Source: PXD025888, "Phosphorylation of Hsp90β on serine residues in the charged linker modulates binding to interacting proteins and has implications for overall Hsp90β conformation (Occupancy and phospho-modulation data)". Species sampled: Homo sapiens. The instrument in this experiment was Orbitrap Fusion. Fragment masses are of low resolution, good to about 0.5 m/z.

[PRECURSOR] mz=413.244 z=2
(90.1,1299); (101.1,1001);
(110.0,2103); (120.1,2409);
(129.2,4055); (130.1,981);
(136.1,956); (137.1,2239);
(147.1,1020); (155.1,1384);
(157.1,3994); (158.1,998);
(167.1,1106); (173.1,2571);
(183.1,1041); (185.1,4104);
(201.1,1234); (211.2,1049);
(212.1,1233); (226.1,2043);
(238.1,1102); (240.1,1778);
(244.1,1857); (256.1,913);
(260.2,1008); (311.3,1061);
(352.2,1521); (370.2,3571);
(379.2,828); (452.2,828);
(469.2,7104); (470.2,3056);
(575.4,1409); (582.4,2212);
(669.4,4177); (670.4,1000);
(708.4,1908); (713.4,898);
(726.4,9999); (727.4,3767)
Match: VGSLVNAR[+10.0083] (99%)
Mods: a heavy SILAC label on R8; Elemental formula: C28[13C]6H62N8[15N]4O11; Theoretical neutral mass: 824.4744 Da; Matched intensity: 67%; Backbone bonds with an ion: 7 of 7; Protein match: RAD50-interacting protein 1 (RINT1, Q6NUQ1); Residues: 362-369; Neutral mass: 824.473 Da
Peak identities:
(90.1,1299) = unknown; (101.1,1001) = unknown;
(110.0,2103) = unknown; (120.1,2409) = unknown;
(129.2,4055) = a2; (130.1,981) = unknown;
(136.1,956) = unknown; (137.1,2239) = unknown;
(147.1,1020) = unknown; (155.1,1384) = unknown;
(157.1,3994) = b2; (158.1,998) = unknown;
(167.1,1106) = y1-H2O; (173.1,2571) = unknown;
(183.1,1041) = unknown; (185.1,4104) = y1;
(201.1,1234) = unknown; (211.2,1049) = unknown;
(212.1,1233) = unknown; (226.1,2043) = b3-H2O;
(238.1,1102) = y2-H2O; (240.1,1778) = unknown;
(244.1,1857) = b3; (256.1,913) = y2;
(260.2,1008) = unknown; (311.3,1061) = unknown;
(352.2,1521) = y3-H2O; (370.2,3571) = y3;
(379.2,828) = unknown; (452.2,828) = y4-NH3;
(469.2,7104) = y4; (470.2,3056) = y4 iso1;
(575.4,1409) = unknown; (582.4,2212) = y5;
(669.4,4177) = y6; (670.4,1000) = y6 iso1;
(708.4,1908) = y7-H2O; (713.4,898) = unknown;
(726.4,9999) = y7; (727.4,3767) = y7 iso1